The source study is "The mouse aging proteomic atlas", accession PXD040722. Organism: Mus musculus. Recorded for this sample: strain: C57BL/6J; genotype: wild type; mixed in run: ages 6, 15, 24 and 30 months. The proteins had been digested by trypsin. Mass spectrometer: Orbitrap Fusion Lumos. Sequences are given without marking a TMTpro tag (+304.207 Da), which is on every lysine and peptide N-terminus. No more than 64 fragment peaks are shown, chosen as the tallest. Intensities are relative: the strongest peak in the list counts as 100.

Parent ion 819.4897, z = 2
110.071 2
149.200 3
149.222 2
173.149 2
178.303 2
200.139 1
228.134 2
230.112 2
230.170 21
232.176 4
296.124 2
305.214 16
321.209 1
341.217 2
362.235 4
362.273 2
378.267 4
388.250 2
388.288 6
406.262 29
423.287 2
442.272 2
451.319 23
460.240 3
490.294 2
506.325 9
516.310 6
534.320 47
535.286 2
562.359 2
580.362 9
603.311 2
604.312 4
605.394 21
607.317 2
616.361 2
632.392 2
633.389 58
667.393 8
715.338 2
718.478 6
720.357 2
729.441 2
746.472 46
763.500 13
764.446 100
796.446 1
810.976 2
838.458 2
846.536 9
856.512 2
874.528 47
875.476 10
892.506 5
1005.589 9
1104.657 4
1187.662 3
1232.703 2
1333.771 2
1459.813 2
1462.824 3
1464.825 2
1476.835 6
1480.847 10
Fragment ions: internal QV-CO (200.139) | internal QV (228.134) | tag ion (305.214) | internal QVL (341.217) | a1 (378.267) | b1 (406.262) | y1 (451.319) | a2 (506.325) | b2-H2O (516.310) | b2 (534.320) | y2 (580.362) | a3 (605.394) | b3-NH3 (616.361) | b3 (633.389) | y3 (667.393) | a4 (718.478) | b4-NH3 (729.441) | b4 (746.472) | y4 (764.446) | parent-NH3^2 (810.976) | a5 (846.536) | b5-H2O (856.512) | b5 (874.528) | y5-NH3 (875.476) | y5 (892.506) | y6 (1005.589) | y7 (1104.657) | b8 (1187.662)
Plausible peptides: {"TQVLQPSEK": "99%"}
Mods: only the fixed ones | Molecular formula: C60[13C]14H126N14[15N]4O22 | Bond coverage: 8 of 8 | Protein: Mitochondrial inner membrane m-AAA protease component AFG3L1 (Afg3l1, Q920A7) | Precursor neutral mass: 1636.965 Da | Order taken from the database: none